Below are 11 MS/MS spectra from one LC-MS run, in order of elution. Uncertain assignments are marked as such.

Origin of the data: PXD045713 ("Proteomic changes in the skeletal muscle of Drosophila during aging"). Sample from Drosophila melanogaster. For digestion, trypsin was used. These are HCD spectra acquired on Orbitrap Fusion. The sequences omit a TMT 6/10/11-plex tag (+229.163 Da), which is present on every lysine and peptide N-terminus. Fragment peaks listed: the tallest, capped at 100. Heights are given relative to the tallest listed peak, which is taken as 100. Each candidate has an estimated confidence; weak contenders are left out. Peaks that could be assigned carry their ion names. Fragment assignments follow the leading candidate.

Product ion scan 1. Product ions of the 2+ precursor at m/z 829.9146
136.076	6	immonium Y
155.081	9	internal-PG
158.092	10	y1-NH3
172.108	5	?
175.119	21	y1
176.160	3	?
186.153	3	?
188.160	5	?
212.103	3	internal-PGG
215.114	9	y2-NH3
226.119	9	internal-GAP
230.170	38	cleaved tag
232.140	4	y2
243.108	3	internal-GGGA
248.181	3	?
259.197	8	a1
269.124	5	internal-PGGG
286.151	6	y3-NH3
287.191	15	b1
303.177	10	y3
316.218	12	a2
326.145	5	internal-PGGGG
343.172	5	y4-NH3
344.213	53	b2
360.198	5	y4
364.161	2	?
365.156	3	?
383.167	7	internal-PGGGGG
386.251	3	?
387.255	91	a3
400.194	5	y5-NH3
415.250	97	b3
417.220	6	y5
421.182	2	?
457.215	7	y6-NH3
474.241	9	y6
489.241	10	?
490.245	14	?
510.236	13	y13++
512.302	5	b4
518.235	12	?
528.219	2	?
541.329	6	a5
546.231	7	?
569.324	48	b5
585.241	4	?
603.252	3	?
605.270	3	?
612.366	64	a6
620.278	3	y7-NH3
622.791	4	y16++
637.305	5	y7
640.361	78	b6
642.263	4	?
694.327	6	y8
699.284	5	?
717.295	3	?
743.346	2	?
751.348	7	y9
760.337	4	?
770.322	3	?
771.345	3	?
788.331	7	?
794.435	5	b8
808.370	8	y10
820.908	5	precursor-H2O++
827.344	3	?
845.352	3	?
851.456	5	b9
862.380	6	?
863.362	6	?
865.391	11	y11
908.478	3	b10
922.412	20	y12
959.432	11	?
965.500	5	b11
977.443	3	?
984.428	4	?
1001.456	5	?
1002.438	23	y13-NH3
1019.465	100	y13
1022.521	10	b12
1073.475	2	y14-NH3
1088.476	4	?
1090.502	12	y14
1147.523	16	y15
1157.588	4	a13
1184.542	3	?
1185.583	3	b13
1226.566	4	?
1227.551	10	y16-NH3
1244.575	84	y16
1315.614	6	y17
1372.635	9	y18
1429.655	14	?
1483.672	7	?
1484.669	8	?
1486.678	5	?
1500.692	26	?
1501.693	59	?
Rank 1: GGAPGAPGGGGGYGGGAGR, probability 99%
Error: +1.4 ppm
Organism: Drosophila melanogaster

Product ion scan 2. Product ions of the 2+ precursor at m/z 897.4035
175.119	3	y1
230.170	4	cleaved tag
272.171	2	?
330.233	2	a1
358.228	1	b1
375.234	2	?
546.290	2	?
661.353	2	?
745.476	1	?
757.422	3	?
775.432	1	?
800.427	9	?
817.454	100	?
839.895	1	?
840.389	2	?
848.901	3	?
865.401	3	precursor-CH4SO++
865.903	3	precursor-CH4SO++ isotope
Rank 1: QM(+15.99)SEYASGSNGFDR, probability 60%

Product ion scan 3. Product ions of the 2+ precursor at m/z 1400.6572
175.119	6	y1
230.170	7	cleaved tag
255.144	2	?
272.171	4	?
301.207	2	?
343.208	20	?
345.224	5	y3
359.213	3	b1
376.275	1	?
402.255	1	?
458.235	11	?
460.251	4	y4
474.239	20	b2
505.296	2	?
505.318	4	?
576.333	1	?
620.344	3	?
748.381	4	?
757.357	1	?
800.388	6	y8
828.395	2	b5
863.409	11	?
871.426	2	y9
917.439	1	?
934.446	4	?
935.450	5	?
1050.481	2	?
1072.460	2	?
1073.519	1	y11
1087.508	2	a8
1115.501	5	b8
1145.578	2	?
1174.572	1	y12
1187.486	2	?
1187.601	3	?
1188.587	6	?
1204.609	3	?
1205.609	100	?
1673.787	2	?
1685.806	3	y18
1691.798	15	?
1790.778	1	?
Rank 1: EDPQETGEPAGNTATTTAPAGDDAVR, probability 90%
Error: +0.0 ppm
Organism: Drosophila melanogaster

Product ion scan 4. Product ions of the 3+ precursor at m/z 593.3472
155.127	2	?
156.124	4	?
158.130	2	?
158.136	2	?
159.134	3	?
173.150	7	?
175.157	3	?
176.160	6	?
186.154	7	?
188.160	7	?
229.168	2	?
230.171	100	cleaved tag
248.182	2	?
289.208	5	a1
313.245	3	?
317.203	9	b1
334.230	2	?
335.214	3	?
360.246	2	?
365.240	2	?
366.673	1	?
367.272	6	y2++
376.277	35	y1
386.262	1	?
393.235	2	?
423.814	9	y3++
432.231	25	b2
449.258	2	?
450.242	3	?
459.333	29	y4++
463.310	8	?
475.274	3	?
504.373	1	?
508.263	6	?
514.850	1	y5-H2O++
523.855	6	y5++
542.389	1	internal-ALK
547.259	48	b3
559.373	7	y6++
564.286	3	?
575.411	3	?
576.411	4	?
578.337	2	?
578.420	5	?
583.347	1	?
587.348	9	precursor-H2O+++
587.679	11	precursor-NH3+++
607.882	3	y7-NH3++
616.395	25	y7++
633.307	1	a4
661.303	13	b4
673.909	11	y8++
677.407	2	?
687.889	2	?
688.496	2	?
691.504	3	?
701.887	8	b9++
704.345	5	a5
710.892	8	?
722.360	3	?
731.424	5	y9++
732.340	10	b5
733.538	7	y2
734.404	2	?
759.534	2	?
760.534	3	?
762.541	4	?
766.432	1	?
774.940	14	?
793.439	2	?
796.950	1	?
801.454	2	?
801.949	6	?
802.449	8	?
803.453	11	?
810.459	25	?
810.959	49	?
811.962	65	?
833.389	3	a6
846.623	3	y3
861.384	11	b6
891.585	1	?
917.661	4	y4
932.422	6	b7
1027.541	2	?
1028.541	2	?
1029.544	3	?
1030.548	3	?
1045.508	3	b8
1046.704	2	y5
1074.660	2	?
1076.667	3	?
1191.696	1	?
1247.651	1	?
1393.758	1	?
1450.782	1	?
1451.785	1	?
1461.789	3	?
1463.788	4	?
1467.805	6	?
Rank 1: SDDNAEALKK, probability 99%
Error: +0.4 ppm
Organism: Drosophila melanogaster

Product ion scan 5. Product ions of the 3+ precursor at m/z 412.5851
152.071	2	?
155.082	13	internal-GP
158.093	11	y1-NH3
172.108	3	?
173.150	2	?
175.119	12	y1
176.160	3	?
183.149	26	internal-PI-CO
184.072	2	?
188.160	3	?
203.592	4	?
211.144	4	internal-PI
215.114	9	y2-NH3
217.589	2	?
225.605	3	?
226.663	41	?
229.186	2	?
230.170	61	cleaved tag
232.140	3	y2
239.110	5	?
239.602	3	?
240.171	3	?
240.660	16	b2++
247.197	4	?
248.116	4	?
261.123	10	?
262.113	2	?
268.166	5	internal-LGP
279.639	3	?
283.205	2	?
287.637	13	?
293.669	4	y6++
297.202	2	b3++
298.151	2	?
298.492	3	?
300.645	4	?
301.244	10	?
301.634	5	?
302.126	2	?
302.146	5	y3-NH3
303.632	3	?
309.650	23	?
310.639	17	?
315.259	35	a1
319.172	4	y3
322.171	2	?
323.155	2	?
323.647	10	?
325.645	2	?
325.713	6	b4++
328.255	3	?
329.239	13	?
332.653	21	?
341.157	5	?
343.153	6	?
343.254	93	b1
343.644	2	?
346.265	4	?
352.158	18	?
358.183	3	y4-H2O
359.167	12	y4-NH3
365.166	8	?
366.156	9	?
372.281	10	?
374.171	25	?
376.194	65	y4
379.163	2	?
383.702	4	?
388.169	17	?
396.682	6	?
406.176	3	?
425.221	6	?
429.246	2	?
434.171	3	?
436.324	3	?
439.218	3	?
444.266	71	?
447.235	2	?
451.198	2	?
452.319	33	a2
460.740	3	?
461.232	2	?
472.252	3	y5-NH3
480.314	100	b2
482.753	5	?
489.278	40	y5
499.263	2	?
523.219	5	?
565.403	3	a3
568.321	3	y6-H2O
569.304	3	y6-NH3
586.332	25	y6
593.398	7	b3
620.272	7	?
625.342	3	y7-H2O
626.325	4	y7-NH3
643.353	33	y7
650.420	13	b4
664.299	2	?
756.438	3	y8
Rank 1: LHLGPIGSGR, probability 99%
Error: -1.2 ppm
Organism: Drosophila melanogaster

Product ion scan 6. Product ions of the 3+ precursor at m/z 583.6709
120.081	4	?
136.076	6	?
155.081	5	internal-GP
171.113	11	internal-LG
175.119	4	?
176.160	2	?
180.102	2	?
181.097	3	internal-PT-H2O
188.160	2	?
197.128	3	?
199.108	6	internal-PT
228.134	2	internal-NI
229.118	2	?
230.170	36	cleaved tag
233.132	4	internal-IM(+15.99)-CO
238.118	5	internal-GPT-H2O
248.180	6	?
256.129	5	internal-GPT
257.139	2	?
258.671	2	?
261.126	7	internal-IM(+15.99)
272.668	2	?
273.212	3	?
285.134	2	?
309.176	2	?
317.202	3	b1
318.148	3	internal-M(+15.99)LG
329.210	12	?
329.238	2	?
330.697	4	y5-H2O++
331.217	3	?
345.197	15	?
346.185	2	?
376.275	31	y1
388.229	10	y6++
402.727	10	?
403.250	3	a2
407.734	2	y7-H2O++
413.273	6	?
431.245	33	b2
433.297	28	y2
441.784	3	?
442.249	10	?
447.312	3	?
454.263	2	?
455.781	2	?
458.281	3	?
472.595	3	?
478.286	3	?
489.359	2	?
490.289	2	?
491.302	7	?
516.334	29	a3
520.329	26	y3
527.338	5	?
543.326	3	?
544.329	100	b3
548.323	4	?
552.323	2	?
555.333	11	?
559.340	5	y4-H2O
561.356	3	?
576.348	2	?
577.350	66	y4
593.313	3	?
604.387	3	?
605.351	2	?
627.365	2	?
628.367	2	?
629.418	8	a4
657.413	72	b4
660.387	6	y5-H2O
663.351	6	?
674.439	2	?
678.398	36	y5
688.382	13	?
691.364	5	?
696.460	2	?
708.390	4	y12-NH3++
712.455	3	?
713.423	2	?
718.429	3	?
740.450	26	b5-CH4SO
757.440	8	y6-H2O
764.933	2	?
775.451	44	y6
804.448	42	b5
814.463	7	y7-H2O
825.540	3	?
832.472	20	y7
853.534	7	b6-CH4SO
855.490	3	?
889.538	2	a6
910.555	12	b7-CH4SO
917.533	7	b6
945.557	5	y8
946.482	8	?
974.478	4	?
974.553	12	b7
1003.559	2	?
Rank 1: SNIIM(+15.99)LGPTGSGK, probability 99%
Error: +0.0 ppm
Organism: Drosophila melanogaster

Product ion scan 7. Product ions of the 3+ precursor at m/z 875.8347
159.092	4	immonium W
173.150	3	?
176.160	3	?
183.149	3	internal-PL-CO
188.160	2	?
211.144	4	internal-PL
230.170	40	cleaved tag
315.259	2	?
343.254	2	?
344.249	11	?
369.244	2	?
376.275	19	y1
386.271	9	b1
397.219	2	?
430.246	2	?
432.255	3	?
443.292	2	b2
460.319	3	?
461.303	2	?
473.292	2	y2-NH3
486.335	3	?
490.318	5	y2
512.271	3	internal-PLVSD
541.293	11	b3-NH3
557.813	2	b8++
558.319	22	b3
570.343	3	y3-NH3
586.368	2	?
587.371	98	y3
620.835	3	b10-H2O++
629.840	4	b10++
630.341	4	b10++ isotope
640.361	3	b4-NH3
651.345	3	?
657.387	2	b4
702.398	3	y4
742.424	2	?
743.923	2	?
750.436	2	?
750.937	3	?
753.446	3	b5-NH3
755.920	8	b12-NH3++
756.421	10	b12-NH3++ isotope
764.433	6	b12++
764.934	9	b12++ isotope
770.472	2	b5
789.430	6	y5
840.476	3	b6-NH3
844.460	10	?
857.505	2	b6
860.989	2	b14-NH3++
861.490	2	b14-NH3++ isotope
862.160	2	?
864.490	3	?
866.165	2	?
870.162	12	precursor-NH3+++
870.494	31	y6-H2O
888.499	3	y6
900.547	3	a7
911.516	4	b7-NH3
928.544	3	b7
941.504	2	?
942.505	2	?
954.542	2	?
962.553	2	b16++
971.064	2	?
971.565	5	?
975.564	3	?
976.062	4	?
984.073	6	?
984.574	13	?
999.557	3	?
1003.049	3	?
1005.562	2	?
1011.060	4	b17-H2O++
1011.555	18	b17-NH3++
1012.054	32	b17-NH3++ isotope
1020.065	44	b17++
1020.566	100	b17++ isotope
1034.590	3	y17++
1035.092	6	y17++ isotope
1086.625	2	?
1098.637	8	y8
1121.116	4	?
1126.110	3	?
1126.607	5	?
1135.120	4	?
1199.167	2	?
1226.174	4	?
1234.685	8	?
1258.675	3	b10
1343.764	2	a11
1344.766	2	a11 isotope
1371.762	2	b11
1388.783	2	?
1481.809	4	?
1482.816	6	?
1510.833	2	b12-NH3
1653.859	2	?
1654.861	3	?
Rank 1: RGDVLSAWSGIRPLVSDPNK, probability 99%
Error: +0.7 ppm
Organism: Drosophila melanogaster

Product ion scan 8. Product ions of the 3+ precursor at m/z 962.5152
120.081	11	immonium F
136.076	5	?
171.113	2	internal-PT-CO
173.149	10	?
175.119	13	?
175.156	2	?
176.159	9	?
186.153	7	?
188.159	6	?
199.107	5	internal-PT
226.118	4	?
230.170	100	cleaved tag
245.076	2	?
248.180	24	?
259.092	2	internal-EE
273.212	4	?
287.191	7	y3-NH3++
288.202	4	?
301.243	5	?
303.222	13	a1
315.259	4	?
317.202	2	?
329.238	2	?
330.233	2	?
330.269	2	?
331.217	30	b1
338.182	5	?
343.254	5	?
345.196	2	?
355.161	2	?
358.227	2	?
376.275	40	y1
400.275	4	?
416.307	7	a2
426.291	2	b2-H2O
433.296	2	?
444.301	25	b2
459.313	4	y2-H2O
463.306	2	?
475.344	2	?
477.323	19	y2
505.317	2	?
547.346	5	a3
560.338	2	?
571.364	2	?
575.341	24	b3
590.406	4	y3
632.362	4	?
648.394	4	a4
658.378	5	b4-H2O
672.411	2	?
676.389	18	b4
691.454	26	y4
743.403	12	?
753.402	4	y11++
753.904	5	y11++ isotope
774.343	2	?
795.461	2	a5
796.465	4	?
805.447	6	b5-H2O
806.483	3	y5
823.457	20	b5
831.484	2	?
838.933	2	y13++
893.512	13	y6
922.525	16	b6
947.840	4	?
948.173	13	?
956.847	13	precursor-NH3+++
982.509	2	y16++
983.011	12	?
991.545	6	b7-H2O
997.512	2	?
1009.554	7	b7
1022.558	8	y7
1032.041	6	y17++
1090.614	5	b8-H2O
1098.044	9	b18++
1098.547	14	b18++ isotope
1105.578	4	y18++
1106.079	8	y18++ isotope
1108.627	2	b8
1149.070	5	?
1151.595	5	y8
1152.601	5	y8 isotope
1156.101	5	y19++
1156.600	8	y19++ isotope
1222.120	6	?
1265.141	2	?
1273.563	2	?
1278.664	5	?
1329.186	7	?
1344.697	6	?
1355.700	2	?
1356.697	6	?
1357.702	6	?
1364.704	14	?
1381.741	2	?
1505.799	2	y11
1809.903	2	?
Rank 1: TLMTFVSVTGNPTREESDTITK, probability 99%
Error: -0.7 ppm
Organism: Drosophila melanogaster

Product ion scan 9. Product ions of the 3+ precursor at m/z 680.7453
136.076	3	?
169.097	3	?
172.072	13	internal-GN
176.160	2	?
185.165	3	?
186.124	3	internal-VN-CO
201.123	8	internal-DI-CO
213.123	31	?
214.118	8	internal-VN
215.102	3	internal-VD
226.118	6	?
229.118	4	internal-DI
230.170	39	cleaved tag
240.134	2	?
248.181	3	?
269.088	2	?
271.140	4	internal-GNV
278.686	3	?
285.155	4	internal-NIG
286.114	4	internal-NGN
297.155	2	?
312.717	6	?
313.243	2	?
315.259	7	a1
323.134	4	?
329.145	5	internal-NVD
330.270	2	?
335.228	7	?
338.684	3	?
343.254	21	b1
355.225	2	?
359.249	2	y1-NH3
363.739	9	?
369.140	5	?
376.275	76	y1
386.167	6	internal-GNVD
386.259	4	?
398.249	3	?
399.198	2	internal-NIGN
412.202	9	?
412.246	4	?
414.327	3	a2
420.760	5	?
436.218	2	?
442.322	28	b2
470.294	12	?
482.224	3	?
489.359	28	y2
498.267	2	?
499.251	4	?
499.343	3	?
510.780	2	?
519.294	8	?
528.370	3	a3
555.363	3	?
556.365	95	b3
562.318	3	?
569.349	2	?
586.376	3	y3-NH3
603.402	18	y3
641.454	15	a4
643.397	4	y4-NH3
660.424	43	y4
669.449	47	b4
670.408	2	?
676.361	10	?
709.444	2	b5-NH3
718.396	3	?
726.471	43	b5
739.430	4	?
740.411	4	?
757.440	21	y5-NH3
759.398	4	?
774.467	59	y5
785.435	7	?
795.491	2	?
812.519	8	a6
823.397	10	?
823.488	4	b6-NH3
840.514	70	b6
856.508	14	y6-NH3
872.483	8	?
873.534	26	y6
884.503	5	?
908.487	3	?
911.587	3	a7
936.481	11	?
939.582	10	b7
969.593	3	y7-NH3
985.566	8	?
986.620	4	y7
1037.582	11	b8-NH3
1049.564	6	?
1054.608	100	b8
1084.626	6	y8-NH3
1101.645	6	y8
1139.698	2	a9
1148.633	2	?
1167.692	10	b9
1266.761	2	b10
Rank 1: LVNIGNVDIVNGNIK, probability 99%
Error: -0.2 ppm

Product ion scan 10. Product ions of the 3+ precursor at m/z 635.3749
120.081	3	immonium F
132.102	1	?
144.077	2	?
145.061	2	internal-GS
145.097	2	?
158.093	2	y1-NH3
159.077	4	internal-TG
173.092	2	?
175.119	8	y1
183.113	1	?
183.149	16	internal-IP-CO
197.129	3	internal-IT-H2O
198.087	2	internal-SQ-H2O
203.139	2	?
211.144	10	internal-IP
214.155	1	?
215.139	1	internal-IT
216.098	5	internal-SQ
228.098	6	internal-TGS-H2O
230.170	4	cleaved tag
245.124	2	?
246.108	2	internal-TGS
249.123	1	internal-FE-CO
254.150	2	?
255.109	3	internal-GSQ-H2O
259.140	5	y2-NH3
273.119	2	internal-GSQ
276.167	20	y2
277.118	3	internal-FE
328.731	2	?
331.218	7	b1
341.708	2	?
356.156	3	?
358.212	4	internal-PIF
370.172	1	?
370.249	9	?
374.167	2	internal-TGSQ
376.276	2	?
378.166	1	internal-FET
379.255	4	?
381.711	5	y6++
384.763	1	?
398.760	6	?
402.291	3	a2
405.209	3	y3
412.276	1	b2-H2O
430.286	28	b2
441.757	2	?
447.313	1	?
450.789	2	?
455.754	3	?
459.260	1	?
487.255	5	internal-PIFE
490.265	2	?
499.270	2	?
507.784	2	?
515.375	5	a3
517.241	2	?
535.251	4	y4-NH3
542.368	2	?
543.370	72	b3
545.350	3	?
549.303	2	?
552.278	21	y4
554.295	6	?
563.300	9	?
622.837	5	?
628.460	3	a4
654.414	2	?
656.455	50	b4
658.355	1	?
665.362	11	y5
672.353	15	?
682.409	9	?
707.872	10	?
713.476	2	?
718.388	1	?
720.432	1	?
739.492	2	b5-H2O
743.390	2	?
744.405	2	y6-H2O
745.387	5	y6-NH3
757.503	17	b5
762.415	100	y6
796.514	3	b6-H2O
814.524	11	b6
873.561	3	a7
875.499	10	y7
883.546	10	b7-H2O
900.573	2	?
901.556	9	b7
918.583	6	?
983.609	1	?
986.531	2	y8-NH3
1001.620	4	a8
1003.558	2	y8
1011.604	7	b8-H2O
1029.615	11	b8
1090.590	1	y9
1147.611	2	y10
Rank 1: TVIITGSQIPIFETR, probability 99%
Error: +2.5 ppm
Organism: Drosophila melanogaster

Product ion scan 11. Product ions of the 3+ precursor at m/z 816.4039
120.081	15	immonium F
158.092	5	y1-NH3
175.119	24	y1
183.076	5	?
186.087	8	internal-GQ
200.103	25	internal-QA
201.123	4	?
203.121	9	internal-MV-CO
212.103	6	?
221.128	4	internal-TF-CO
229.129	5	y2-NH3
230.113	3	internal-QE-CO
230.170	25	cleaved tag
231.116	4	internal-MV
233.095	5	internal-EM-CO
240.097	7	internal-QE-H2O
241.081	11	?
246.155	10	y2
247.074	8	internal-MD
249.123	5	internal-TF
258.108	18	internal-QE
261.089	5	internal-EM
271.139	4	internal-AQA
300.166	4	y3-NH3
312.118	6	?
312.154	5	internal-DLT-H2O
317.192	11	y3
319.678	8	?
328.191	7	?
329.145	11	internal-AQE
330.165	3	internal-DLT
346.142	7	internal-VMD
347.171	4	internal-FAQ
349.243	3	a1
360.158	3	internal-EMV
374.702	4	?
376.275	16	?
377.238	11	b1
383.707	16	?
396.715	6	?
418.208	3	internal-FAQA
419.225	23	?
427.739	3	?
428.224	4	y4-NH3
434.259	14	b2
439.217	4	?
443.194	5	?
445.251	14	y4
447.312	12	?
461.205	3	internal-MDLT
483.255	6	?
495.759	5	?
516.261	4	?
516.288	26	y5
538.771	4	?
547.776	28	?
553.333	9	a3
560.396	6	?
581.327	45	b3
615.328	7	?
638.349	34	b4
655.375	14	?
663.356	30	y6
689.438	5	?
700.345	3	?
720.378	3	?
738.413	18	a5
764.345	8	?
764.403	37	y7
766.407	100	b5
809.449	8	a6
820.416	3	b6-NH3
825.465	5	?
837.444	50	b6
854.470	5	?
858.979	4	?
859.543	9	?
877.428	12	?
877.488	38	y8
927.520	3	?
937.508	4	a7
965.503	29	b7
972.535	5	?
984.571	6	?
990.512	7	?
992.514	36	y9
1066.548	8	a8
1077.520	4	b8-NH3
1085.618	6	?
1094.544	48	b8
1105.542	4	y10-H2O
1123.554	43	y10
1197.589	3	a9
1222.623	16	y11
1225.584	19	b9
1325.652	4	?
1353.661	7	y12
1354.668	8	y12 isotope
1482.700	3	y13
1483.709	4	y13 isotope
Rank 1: FGFGQAQEMVMDLTFAQAAR, probability 99%
Error: -3.2 ppm
Likely also present: M(+15.99)ANSDILLSGLGGLGLEIAK (3+, m/z 816.14): 376.275 y1, 447.312 y2, 560.396 y3, 689.438 y4, 764.345 b5, 859.543 y6, 877.428 b6, 990.512 b7